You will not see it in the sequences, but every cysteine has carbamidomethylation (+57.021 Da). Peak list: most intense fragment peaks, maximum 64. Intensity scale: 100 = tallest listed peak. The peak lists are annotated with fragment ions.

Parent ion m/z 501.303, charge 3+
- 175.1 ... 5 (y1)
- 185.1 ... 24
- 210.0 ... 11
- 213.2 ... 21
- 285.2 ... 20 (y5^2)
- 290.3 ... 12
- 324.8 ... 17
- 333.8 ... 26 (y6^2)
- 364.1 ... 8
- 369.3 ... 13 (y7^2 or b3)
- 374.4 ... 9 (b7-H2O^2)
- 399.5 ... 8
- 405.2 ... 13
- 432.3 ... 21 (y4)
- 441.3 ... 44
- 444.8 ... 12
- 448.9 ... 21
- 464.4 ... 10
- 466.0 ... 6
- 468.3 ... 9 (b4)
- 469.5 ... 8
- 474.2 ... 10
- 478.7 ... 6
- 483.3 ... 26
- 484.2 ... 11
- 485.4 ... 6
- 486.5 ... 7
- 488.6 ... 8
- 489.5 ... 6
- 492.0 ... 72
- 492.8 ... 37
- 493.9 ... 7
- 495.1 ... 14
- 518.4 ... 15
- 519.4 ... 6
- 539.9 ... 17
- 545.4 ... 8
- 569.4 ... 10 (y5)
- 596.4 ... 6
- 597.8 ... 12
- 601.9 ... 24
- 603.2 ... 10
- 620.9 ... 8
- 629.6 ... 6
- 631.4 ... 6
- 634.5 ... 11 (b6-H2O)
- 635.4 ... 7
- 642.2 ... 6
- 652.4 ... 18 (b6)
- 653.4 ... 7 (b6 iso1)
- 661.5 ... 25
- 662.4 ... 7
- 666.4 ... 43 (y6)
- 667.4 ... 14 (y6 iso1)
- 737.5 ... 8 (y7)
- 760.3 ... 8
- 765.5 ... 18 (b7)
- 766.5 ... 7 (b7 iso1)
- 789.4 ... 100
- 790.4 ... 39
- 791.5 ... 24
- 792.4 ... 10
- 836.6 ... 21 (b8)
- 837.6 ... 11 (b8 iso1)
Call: RLVVPSIAPHGTVR
Est. probability: 99%
PTMs: none; Matched intensity: 26%; Backbone bonds with an ion: 7 of 13; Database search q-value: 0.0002; From protein: SRCR domain-containing protein (CHLRE_02g097221v5, A0A2K3E233); Position in protein: 263-276; Protein's organism: Chlamydomonas reinhardtii; Order not fixed by the main ion series: R1-V4, P5-S6, G11-V13

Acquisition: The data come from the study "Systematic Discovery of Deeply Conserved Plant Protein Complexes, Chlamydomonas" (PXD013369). Sample: Chlamydomonas reinhardtii. Conditions of this sample: run type: fraction series; strain: UTEX 2337 (cell wall-less); material: whole cells; extract: nuclear extract (CelLytic PN kit); method: size exclusion fractionation (BioSep-SEC-s4000), Orbitrap Fusion; fraction: 27. Proteins were digested with trypsin. Expect fragment mass errors of up to 0.5 m/z.